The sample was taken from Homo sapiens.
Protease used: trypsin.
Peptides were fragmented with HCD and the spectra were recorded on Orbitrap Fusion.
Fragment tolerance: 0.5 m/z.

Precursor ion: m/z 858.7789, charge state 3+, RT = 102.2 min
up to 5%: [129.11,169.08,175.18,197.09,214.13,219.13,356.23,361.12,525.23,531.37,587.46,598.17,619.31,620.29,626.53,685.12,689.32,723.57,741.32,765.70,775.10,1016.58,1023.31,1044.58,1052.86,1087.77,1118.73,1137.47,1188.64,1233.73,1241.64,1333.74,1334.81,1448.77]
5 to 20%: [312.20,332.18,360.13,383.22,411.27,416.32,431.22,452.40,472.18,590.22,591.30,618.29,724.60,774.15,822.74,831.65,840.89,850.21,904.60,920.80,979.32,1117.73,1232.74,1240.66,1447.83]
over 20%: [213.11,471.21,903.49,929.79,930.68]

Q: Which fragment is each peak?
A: 175.18 is y1 +R, 416.32 is y3 +KI, 531.37 is y4 +D, 903.49 is y7 +PFK, 452.40 is y7++, 1016.58 is y8 +I, 1117.73 is y9 +T, 1232.74 is y10 +D, 1333.74 is y11 +T, 1447.83 is y12 +N, 724.60 is y12++, 774.15 is y13++ +V, 831.65 is y14++ +D, 929.79 is y16++ +PV, 979.32 is y17++ +V, 356.23 is b3 +[-17.0265]-QFP, 471.21 is b4 +D, 618.29 is b5 +F, 1241.64 is b11, 920.80 is y16-H2O++, 590.22 is a5, 689.32 is a6, 472.18 is b4 M+1, 619.31 is b5 M+1, 904.60 is y7 M+1, 1118.73 is y9 M+1, 1233.73 is y10 M+1, 1334.81 is y11 M+1, 1448.77 is y12 M+1

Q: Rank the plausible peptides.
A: [-17.0265]-QFPDFVPVDVNTDTIPFKDKIR
Match confidence: 99%
Could also be: nothing close

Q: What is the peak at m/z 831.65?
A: m/z 831.65 is identified as y14++, representing the last 14 residues (DVNTDTIPFKDKIR), charge 2+.

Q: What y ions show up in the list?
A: y1, y3, y4, y7, y8, y9, y10, y11, y12, y13, y14, y16 and y17.